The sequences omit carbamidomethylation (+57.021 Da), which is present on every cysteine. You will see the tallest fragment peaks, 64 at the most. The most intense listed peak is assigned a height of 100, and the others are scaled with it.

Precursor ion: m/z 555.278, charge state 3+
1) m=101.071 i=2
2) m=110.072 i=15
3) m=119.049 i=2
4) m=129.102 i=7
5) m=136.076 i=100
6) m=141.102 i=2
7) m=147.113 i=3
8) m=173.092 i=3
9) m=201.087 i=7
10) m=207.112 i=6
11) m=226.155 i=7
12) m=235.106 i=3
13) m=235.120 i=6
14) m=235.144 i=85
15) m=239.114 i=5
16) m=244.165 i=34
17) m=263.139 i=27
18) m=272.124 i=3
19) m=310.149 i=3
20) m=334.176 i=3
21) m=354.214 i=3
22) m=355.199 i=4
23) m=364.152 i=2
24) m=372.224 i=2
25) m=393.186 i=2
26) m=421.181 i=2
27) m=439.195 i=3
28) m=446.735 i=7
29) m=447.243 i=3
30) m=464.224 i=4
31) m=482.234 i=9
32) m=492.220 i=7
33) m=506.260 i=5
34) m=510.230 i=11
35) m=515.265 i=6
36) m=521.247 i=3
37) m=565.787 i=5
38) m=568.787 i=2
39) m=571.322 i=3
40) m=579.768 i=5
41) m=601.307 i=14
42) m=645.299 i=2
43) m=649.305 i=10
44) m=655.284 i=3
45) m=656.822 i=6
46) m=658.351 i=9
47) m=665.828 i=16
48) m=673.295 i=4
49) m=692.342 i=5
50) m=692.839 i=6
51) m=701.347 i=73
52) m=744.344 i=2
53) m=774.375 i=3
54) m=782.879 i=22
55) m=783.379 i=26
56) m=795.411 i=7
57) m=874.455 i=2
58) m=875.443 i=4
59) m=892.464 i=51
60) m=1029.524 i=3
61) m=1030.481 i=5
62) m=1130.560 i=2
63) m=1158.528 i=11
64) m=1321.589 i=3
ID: VYAEATHPHSAQQPK
Reliability: very high
Calculated monoisotopic mass: 1662.8114 Da | Explained intensity: 89% | Backbone bonds with an ion: 13 of 14 | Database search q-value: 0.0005 | Protein match: Large ribosomal subunit protein uL13 (rplM, Q2SZ69) | Residues: 124-138 | Organism: Burkholderia thailandensis | Measured neutral mass: 1662.812 Da | Order not shown by the fragments: A11-Q12
What each peak is:
| m/z | ion |
|---|---|
| 101.071 | Imm-Q |
| 110.072 | Imm-H |
| 129.102 | y1-18 |
| 136.076 | Imm-Y |
| 147.113 | y1 |
| 173.092 | internal AT |
| 201.087 | internal AE |
| 207.112 | internal YA-28 |
| 226.155 | y2-18 |
| 235.106 | internal YA |
| 235.120 | internal HP |
| 235.144 | a2 |
| 239.114 | internal TH |
| 244.165 | y2 |
| 263.139 | b2 |
| 272.124 | internal AEA |
| 310.149 | internal ATH |
| 334.176 | b3 |
| 354.214 | y3-18 |
| 355.199 | y3-17 |
| 364.152 | internal YAE |
| 372.224 | y3 |
| 393.186 | internal PHSA |
| 439.195 | internal EATH |
| 446.735 | y8^2 |
| 506.260 | y9-18^2 |
| 515.265 | y9^2 |
| 521.247 | internal PHSAQ |
| 565.787 | y10^2 |
| 571.322 | y5 |
| 601.307 | y11^2 |
| 649.305 | internal PHSAQQ |
| 656.822 | y12-18^2 |
| 658.351 | y6 |
| 665.828 | y12^2 |
| 692.342 | y13-18^2 |
| 692.839 | y13-17^2 |
| 701.347 | y13^2 |
| 782.879 | y14^2 |
| 783.379 | y14^2+i |
| 795.411 | y7 |
| 874.455 | y8-18 |
| 875.443 | y8-17 |
| 892.464 | y8 |
| 1029.524 | y9 |
| 1130.560 | y10 |

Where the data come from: The study's record names Homo sapiens and Burkholderia thailandensis. Sample conditions: extract: total lysate (input); fraction: gel band 9. The protease used was trypsin. Acquisition instrument: Q Exactive.